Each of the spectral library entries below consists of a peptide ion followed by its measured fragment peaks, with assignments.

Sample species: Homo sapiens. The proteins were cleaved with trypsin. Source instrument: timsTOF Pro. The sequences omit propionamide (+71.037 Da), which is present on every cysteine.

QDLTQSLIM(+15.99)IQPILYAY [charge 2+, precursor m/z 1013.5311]
229.1297 12
235.1073 18 y2-H2O
289.1243 15
302.1726 11
324.2281 22 internal PIL
326.1369 11
329.1802 19 a3
431.2303 22
458.2331 18 b4
487.3047 12
501.2406 18
512.3062 12
529.2675 14 y4
530.3367 16
542.2839 12
557.8132 22
558.3262 36 internal PILYA
565.3732 11
566.3117 12
569.2593 12 b5-NH3
584.2899 20
586.2892 20 b5
589.3236 13
598.3154 11
601.2963 24
601.3221 13
615.3488 11
636.3511 15
638.2757 14
644.3281 19
661.3348 14
673.3054 13 b6
686.3951 19
687.3962 21
692.8652 35
694.8892 13
735.9037 27
739.4039 100 y6
740.4208 17
741.4114 26
749.9113 45
753.3801 17
753.8431 12
786.3962 12 b7
799.4313 20
806.4518 12
825.5044 14
867.4628 24 y7
869.4772 16
875.4746 12
882.4662 11 b8-NH3
899.4904 43 b8
931.4981 25
948.5135 16
975.4017 11
1005.5630 11
1015.5419 15
1029.4926 15 b9-NH3
1046.5149 47 b9
1159.6001 47 b10
1160.5795 17
1176.6406 12
1287.6548 91 b11
1288.6975 16
Match confidence: very high, 99%

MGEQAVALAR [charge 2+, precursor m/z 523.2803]
246.1571 4 y2
297.1221 3 internal GEQ-H2O
315.1327 8 internal GEQ
317.1252 4
318.1157 13 b3
335.1402 3
342.2151 3 y3-NH3
343.1456 6
346.3955 2
351.1303 4
355.7227 3
358.1725 3
359.2418 10 y3
374.1010 2
382.2152 3
384.1238 2
386.1714 3
401.1485 3
415.1717 2
418.1734 2 a4
423.7059 2
424.1837 3
426.2075 2
430.2797 42 y4
446.1726 5 b4
462.2139 2
468.5191 2
474.2526 3
489.2111 3 a5
489.2444 5
499.2005 5 b5-H2O
500.2100 4
517.2119 7 b5
529.3465 42 y5
600.3840 100 y6
610.3356 2
611.3365 3
616.2710 5 b6
618.3212 4
636.3445 3
638.3297 2
645.3735 3
661.3314 3
687.3057 2 b7
687.3806 3
688.3817 3
704.4146 2
706.3796 5
711.4128 13 y7-NH3
717.3939 4
728.4421 43 y7
728.4650 5
739.4177 2
746.4214 2
817.4190 2
817.4382 3
818.4374 4
839.4742 3 y8-H2O
850.4427 3
857.4800 14 y8
880.4227 5
896.4914 5 y9-H2O
897.4765 9 y9-NH3
914.5060 52 y9
Match confidence: very high, 99%